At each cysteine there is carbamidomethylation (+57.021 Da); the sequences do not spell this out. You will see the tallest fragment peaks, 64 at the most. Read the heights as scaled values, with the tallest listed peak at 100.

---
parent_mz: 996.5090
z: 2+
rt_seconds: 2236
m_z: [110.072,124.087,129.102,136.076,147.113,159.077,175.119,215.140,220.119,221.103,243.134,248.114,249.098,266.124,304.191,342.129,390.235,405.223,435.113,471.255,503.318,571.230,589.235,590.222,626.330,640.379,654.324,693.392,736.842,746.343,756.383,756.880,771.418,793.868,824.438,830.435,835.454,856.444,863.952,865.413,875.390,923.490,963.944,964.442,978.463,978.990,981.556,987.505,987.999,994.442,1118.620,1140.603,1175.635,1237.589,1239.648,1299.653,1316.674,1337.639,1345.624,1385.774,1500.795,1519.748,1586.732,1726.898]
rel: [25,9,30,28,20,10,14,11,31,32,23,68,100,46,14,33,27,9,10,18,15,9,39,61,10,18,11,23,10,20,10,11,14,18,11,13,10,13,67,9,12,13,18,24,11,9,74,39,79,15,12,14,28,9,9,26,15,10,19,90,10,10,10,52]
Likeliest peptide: QHPEDPIGHPIMHLSGVK [0.99]
Modified residues: none
Calculated mass: 1991.0047 Da
Error: -0.6 ppm
Explained intensity: 65%
Bond coverage: 11 of 17
Protein's organism: Homo sapiens
Neutral mass: 1991.003 Da
Residues whose order the peaks leave open: Q1-H2, P3-E4, P6-I7, P10-I11, S15-V17
Matched peaks:
147.113  y1
390.235  y4
503.318  y5
640.379  y6
771.418  y7
981.556  y9
1118.620  y10
1175.635  y11
1385.774  y13
693.392  y13^2+
1500.795  y14
1726.898  y16
863.952  y16^2+
266.124  b2
129.102  y1-18
248.114  b2-18
249.098  b2-17
589.235  b5-18
590.222  b5-17
994.442  b9-17
736.842  b13-17^2+
865.413  b16-17^2+
987.505  parent-18^2+
987.999  parent-17^2+
342.129  int(PED)
405.223  int(PIGH)
110.072  imm. H

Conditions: The material is from Homo sapiens. Sample conditions: material: liver tissue; method: LC-MS/MS, Q Exactive HF. Protein cleavage by trypsin. The method of fragmentation was HCD.